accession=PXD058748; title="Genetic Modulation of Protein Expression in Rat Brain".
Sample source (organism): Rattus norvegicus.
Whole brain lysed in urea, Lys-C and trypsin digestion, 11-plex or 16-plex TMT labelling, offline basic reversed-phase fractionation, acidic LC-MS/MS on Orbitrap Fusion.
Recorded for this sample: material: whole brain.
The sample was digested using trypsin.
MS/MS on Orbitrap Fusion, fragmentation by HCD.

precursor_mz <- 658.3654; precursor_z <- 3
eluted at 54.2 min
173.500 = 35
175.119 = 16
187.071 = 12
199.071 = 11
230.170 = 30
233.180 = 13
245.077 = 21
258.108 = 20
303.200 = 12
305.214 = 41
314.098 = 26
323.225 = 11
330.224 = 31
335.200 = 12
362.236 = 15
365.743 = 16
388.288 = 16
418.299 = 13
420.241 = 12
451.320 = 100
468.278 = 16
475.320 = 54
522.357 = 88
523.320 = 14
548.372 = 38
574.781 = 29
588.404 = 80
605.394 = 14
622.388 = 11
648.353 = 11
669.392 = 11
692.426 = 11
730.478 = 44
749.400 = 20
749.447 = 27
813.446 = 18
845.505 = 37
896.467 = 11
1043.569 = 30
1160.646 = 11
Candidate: [+304.2071]-GILAADESVGSM[+15.9949]AK[+304.2071]
Chance of being right: 99%
Alternatives: none
Calculated mass: 1972.0796 Da; Precursor error: -2.7 ppm; Backbone bonds with an ion: 9 of 13; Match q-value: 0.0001; Protein: Fructose-bisphosphate aldolase C (Aldoc, P09117); Residues: 29-42; Species: Rattus norvegicus; Measured neutral mass: 1972.074 Da; Residues the ladder does not order: E7-V9, G10-S11
Fragment annotation: 187.071 int AD, 245.077 int DE, 258.108 int AAD, 303.200 y3-CH4SO++, 305.214 whole tag, 335.200 y3++, 362.236 b1, 451.320 y1, 475.320 b2, 522.357 y2, 588.404 b3, 605.394 y3-CH4SO, 669.392 y3, 692.426 y4-CH4SO, 730.478 b5, 749.447 y5-CH4SO, 813.446 y5, 845.505 b6, 1043.569 b8-H2O, 1160.646 b9